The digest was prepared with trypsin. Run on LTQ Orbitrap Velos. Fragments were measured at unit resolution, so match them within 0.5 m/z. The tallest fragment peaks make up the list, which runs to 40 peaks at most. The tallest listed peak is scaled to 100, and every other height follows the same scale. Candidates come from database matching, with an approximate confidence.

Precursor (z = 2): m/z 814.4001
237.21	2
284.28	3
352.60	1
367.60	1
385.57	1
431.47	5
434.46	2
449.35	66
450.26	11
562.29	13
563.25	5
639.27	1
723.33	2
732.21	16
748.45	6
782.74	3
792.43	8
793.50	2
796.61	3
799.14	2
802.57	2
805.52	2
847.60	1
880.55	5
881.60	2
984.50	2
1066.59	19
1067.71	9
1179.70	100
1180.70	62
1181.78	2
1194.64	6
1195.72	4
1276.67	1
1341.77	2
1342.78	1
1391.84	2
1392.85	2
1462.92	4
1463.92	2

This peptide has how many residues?
The peptide has 14 residues.

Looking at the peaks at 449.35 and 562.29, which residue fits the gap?
A gap of 112.94 fits leucine or isoleucine (L/I), residue mass 113.08.

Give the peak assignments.
237.21 -> y2, 434.46 -> b4, 449.35 -> y4, 450.26 -> y4 M+1, 562.29 -> y5, 563.25 -> y5 M+1, 732.21 -> b13++, 748.45 -> y6, 805.52 -> p-H2O++, 880.55 -> b8, 881.60 -> b8 M+1, 984.50 -> y8, 1066.59 -> b9, 1067.71 -> b9 M+1, 1179.70 -> b10, 1180.70 -> b10 M+1, 1194.64 -> y10, 1195.72 -> y10 M+1, 1276.67 -> b11, 1341.77 -> y11, 1342.78 -> y11 M+1, 1391.84 -> b12, 1462.92 -> b13, 1463.92 -> b13 M+1

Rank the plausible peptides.
SAQFPLHVWLPDAM[Oxidation], probability 99%

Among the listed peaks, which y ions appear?
y2, y4, y5, y6, y8, y10 and y11.

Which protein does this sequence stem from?
NAD(P)H-quinone oxidoreductase chain 5 (ndhF, Q55429), residues 241 to 254.

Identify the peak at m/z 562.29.
It is y5 at m/z 562.29: the last 5 residues (LPDAM), charge 1+.